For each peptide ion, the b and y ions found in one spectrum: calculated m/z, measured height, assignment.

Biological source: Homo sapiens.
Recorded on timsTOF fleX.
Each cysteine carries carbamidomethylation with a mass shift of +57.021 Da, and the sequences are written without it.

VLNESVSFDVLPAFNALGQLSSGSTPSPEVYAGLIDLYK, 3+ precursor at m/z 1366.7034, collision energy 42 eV
327.20 467 b3
456.25 901 b4
538.29 619 y4
642.35 510 b6
642.35 999 y11^2+
651.37 825 y5
690.87 228 y12^2+
729.38 467 b7
782.92 326 y14^2+
821.48 586 y7
833.44 543 y15^2+
876.45 532 b8
876.96 597 y16^2+
892.51 315 y8
948.98 651 y18^2+
1055.58 793 y9
1090.54 891 b10
1141.58 749 y22^2+
1198.12 945 y23^2+
1203.63 119 b11
1380.74 554 y12
1448.24 521 y28^2+
1504.78 565 y29^2+
1611.83 651 y31^2+

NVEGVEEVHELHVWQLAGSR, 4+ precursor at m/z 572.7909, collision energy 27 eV
503.29 408 y5
631.35 999 y6
648.35 408 y11^2+
766.41 184 y13^2+
817.43 480 y7
895.45 583 y15^2+

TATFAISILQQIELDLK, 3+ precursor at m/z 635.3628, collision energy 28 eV
260.20 561 y2
365.72 999 y6^2+
488.31 474 y4
492.25 693 b5
493.78 591 y8^2+
550.32 387 y9^2+
605.33 795 b6
606.86 438 y10^2+
617.35 904 y5
692.36 605 b7
730.43 438 y6
805.45 729 b8
858.49 773 y7
986.55 452 y8
1046.59 394 b10
1099.64 627 y9
1212.72 175 y10
1299.75 182 y11

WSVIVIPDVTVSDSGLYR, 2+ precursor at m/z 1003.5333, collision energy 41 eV
274.12 200 b2
338.18 175 y2
373.19 417 b3
486.27 330 b4
508.29 160 y4
585.34 794 b5
595.32 147 y5
698.42 999 b6
710.35 187 y6
795.48 200 b7
797.38 157 y7
896.45 30 y8
910.50 150 b8
997.49 155 y9
1009.57 200 b9
1096.56 132 y10
1110.62 137 b10
1209.69 150 b11
1211.59 92 y11
1308.64 377 y12
1421.73 347 y13
1520.80 167 y14

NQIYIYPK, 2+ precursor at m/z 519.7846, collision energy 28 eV
243.11 324 b2
244.17 276 y2
356.19 273 b3
407.23 266 y3
519.26 218 b4
520.31 293 y4
632.34 252 b5
683.38 672 y5
795.40 143 b6
796.46 999 y6
924.52 44 y7

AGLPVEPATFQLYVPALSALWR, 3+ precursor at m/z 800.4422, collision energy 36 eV
339.20 72 b4
438.27 405 b5
457.27 999 y8^2+
474.28 601 y3
506.80 536 y9^2+
545.32 485 y4
567.31 543 b6
632.35 912 y5
745.44 478 y6
816.47 449 y7
836.45 485 b9
913.53 521 y8
917.01 174 y16^2+
983.52 840 b10
1012.59 434 y9
1111.58 319 b11
1175.66 282 y10
1224.66 80 b12
1288.74 391 y11
1387.73 166 b13
1486.79 391 b14

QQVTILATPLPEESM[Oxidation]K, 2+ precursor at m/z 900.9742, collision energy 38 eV
570.32 781 b5
683.41 999 b6
754.45 920 b7
855.49 228 b8
946.46 356 y8
1047.50 880 y9
1231.62 267 y11

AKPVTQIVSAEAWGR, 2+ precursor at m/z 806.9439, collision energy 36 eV
396.26 553 b4
489.26 679 y4
497.31 757 b5
618.30 718 y5
625.37 999 b6
738.45 892 b7
776.37 485 y7
837.52 805 b8
875.44 689 y8
995.59 446 b10
1116.58 699 y10
1124.63 446 b11
1195.67 766 b12
1217.63 349 y11
1381.75 437 b13
1413.75 107 y13

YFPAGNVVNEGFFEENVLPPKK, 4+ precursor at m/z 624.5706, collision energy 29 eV
462.78 817 y8^2+
469.31 591 y4
536.25 400 b5
582.40 478 y5
600.83 530 y10^2+
650.29 96 b6
681.47 547 y6
702.88 999 y12^2+
749.36 287 b7
795.51 678 y7
824.42 617 y14^2+
873.96 730 y15^2+
924.55 182 y8
1053.59 87 y9
1200.66 252 y10